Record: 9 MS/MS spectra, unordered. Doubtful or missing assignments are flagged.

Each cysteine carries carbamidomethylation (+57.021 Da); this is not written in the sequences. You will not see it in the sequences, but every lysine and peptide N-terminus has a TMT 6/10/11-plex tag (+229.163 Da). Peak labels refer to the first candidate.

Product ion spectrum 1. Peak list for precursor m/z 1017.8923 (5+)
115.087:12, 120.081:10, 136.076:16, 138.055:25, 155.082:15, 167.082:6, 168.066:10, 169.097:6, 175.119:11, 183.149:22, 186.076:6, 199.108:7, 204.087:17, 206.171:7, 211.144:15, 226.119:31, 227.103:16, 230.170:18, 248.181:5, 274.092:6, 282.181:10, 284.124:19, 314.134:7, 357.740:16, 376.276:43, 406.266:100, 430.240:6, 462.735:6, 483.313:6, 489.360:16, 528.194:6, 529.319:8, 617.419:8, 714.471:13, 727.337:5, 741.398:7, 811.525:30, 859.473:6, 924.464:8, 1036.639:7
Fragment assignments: no assignments
Call: no peptide assigned

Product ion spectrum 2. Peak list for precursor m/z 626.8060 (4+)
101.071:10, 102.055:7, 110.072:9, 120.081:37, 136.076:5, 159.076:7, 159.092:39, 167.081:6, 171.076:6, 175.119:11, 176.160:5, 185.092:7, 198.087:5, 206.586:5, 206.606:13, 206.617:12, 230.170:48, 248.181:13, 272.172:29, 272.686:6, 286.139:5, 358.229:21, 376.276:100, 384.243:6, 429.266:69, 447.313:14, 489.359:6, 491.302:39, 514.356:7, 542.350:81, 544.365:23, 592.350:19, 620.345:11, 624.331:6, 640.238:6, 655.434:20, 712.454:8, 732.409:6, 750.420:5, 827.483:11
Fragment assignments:
| m/z | ion |
|---|---|
| 376.276 | y1 |
| 491.302 | y2 |
| 592.350 | y3 |
| 750.420 | y5 |
| 358.229 | b1 |
| 429.266 | b2 |
| 542.350 | b3 |
| 655.434 | b4 |
| 712.454 | b5 |
| 827.483 | b6 |
| 732.409 | y5-H2O |
| 514.356 | a3 |
| 159.076 | int(TG) |
| 286.139 | int(LGD) |
| 101.071 | imm Q |
| 159.092 | imm W |
| 230.170 | intact tag |
Call: QALLGDS(ph)GSQNWSTGTTDK (unlikely); else QALLGDSGSQNWS(ph)TGTTDK (unlikely); else QALLGDSGS(ph)QNWSTGTTDK (unlikely); else QALLGDSGSQNWST(ph)GTTDK (unlikely)
The doubt is over which residue is modified.

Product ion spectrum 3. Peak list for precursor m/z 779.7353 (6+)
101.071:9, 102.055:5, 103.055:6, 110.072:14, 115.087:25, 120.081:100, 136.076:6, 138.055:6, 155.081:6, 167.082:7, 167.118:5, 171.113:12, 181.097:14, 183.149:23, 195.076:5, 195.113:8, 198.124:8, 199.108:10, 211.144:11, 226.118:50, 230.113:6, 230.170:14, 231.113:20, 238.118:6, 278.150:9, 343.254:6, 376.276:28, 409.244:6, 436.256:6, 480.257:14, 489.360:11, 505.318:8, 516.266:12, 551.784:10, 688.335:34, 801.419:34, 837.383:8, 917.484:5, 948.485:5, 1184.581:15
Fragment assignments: no assignments
Call: no peptide assigned

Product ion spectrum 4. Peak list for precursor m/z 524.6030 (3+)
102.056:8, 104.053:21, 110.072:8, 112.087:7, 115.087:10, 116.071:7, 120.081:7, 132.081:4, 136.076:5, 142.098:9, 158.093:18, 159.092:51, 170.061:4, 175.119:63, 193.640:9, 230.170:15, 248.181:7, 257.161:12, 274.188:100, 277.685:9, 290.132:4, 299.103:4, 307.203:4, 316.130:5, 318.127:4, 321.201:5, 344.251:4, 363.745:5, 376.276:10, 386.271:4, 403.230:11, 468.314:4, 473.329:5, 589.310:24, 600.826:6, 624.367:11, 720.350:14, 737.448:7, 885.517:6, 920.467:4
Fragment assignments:
| m/z | ion |
|---|---|
| 175.119 | y1 |
| 274.188 | y2 |
| 403.230 | y3 |
| 589.310 | y4 |
| 720.350 | y5 |
| 920.467 | y7 |
| 386.271 | b1 |
| 193.640 | b1++ |
| 158.093 | y1-NH3 |
| 257.161 | y2-NH3 |
| 468.314 | b2-NH3 |
| 277.685 | b3-H3PO4++ |
| 321.201 | b4-H3PO4++ |
| 885.517 | b6-H3PO4 |
| 600.826 | b8-H3PO4++ |
| 290.132 | int(MW-CO) |
| 316.130 | int(WE) |
| 318.127 | int(MW) |
| 102.056 | imm E |
| 104.053 | imm M |
| 112.087 | imm R-NH3 |
| 159.092 | imm W |
| 230.170 | intact tag |
Call: RVS(ph)SLMWEVR (probable)
Precursor error: -1.4 ppm
Share of listed intensity explained: 79%
Bond coverage: 7 of 9

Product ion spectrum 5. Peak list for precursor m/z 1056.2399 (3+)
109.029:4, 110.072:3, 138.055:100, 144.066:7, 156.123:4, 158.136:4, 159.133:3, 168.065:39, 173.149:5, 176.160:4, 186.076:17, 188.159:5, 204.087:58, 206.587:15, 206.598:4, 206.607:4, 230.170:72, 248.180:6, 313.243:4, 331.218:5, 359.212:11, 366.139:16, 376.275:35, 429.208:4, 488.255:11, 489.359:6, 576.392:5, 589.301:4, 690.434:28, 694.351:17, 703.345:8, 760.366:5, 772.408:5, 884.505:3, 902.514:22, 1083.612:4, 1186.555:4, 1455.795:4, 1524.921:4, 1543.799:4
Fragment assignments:
| m/z | ion |
|---|---|
| 376.275 | y1 |
| 489.359 | y2 |
| 576.392 | y3 |
| 690.434 | y4 |
| 902.514 | y6 |
| 359.212 | b1 |
| 488.255 | b2 |
| 589.301 | b3 |
| 703.345 | b4 |
| 760.366 | b5 |
| 1186.555 | b9 |
| 1543.799 | b10 |
| 772.408 | b10++ |
| 884.505 | y6-H2O |
| 1524.921 | y10-H3PO4 |
| 1083.612 | b14-H3PO4++ |
| 331.218 | a1 |
| 230.170 | intact tag |
Call: EETNGPSNQKPVKS(ph)PDNSIK via the M+1 peak (confident)
Share of listed intensity explained: 42%
Bond coverage: 12 of 19

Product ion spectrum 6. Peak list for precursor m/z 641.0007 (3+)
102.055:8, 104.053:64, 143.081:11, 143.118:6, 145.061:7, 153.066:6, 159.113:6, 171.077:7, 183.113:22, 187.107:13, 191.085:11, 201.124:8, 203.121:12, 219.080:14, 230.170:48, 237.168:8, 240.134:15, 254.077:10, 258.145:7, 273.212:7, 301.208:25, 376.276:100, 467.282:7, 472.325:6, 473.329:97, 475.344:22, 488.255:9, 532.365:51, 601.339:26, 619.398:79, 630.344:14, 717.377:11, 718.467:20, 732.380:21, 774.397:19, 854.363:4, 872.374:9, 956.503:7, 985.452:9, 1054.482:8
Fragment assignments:
| m/z | ion |
|---|---|
| 376.276 | y1 |
| 475.344 | y2 |
| 532.365 | y3 |
| 619.398 | y4 |
| 718.467 | y5 |
| 301.208 | b1 |
| 872.374 | b6 |
| 985.452 | b7 |
| 467.282 | b3-H3PO4 |
| 630.344 | b4-H3PO4 |
| 717.377 | b5-H3PO4 |
| 774.397 | b6-H3PO4 |
| 854.363 | b6-H2O |
| 1054.482 | b8-H2O |
| 273.212 | a1 |
| 145.061 | int(SG) |
| 159.113 | int(VS-CO) |
| 183.113 | int(LS-H2O) |
| 187.107 | int(VS) |
| 191.085 | int(SM-CO) |
| 201.124 | int(LS) |
| 219.080 | int(SM) |
| 240.134 | int(SGL-H2O) |
| 258.145 | int(SGL) |
| 104.053 | imm M |
| 230.170 | intact tag |
Call: APS(ph)YSGLSMVSGVK (probable); else APSYS(ph)GLSMVSGVK (unlikely)
The doubt is over which residue is modified.
Precursor error: -1.6 ppm
Share of listed intensity explained: 72%
Bond coverage: 8 of 13

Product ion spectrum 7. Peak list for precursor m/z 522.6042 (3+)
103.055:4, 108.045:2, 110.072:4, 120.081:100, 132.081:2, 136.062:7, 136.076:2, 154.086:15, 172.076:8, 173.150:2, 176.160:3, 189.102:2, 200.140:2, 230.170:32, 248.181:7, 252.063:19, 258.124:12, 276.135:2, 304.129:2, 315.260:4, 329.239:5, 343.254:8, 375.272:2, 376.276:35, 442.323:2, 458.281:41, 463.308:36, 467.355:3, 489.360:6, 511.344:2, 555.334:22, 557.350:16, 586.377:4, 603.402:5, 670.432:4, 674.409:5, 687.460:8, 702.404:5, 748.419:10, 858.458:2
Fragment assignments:
| m/z | ion |
|---|---|
| 376.276 | y1 |
| 463.308 | y2 |
| 343.254 | b1 |
| 458.281 | b2 |
| 555.334 | b3 |
| 702.404 | b4 |
| 858.458 | b6-H3PO4 |
| 315.260 | a1 |
| 674.409 | a4 |
| 120.081 | imm F |
| 230.170 | intact tag |
Call: LDPFS(ph)SFSK (possible); else LDPFSS(ph)FSK (possible)
The doubt is over which residue is modified.

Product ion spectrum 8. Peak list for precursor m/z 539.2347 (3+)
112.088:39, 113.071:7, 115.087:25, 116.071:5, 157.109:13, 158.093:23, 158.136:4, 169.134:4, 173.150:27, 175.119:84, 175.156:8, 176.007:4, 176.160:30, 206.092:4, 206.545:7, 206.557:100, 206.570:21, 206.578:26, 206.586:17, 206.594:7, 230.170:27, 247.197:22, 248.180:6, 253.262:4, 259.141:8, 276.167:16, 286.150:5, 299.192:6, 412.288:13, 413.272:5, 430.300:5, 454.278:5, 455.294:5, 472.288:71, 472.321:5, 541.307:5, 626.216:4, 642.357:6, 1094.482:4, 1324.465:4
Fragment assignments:
| m/z | ion |
|---|---|
| 175.119 | y1 |
| 276.167 | y2 |
| 472.288 | y4 |
| 157.109 | y1-H2O |
| 158.093 | y1-NH3 |
| 259.141 | y2-NH3 |
| 454.278 | y4-H2O |
| 541.307 | y5-H3PO4 |
| 642.357 | y6-H3PO4 |
| 455.294 | b2-H3PO4 |
| 112.088 | imm R-NH3 |
| 230.170 | intact tag |
Call: S(ph)RS(ph)RTS(ph)PVTR (probable)
Precursor error: -3.8 ppm
Share of listed intensity explained: 44%
Bond coverage: 3 of 9

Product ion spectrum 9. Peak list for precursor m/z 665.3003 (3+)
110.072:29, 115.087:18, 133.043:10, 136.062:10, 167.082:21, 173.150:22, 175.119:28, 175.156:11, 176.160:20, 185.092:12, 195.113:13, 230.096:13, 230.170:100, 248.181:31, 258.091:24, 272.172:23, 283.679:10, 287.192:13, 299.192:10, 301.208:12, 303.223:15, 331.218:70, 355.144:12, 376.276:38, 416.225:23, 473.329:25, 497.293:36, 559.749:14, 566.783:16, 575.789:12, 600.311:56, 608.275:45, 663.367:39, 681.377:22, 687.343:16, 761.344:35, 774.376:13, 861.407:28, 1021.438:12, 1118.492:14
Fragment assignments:
| m/z | ion |
|---|---|
| 175.119 | y1 |
| 416.225 | y4 |
| 600.311 | y6 |
| 687.343 | y7 |
| 774.376 | y8 |
| 861.407 | y9 |
| 1021.438 | y10 |
| 1118.492 | y11 |
| 559.749 | y11++ |
| 608.275 | y12++ |
| 331.218 | b1 |
| 497.293 | b3-H3PO4 |
| 681.377 | b5-H3PO4 |
| 761.344 | b5-H2O |
| 303.223 | a1 |
| 167.082 | int(PS-H2O) |
| 185.092 | int(PS) |
| 195.113 | int(PP) |
| 230.096 | int(PC-CO) |
| 258.091 | int(PC) |
| 355.144 | int(PPC) |
| 133.043 | imm C(cam) |
| 230.170 | intact tag |
Call: TPS(ph)PSPPCSSSPSPSGR (probable)
Precursor error: -1.2 ppm
Share of listed intensity explained: 65%
Bond coverage: 10 of 16

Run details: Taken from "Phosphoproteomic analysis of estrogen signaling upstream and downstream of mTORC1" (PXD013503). Origin (species): Homo sapiens. Measured on Q Exactive.